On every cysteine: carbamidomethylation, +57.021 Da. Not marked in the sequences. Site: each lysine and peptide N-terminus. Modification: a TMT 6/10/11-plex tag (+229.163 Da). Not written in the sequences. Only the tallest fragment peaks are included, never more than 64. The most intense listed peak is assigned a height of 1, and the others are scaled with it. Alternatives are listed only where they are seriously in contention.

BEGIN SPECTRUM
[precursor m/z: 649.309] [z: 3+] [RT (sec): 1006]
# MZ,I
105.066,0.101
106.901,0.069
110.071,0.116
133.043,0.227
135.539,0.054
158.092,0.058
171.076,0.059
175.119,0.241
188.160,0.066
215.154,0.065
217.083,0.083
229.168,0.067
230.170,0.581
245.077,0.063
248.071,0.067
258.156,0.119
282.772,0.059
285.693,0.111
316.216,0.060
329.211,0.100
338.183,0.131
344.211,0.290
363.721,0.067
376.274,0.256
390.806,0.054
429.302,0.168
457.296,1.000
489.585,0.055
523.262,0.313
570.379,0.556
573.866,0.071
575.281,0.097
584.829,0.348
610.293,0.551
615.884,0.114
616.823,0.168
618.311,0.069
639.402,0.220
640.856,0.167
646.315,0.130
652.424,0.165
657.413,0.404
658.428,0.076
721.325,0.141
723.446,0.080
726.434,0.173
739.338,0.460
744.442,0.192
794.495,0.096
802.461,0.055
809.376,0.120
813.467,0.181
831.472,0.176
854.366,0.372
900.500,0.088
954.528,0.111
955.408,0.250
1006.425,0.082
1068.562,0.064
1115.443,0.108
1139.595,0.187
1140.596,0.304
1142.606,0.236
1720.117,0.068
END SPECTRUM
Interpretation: NILSSSCTDESGQYR - high, 99%
Bonds covered: 13 of 14
From protein: Glucosidase alpha, neutral C (GANC, A0A8V0Z9N2)
Position in protein: 837-851
Organism: Gallus gallus
Order not fixed by the main ion series: G12-Q13
Assignments: 133.043 [immonium C(cam)], 158.092 [y1-NH3], 175.119 [y1], 217.083 [internal TD], 230.170 [intact tag], 245.077 [internal DE], 248.071 [internal SC], 316.216 [a1], 338.183 [y2], 344.211 [b1], 429.302 [a2], 457.296 [b2], 523.262 [y4], 570.379 [b3], 610.293 [y5], 639.402 [b4-H2O], 657.413 [b4], 721.325 [y6-H2O], 726.434 [b5-H2O], 739.338 [y6], 744.442 [b5], 813.467 [b6-H2O], 831.472 [b6], 854.366 [y7], 955.408 [y8], 1115.443 [y9]

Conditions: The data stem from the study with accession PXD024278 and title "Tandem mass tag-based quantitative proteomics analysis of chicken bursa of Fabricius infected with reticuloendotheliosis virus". Species sampled: Gallus gallus. The peptides result from digestion with trypsin. Acquisition: HCD on Q Exactive Plus.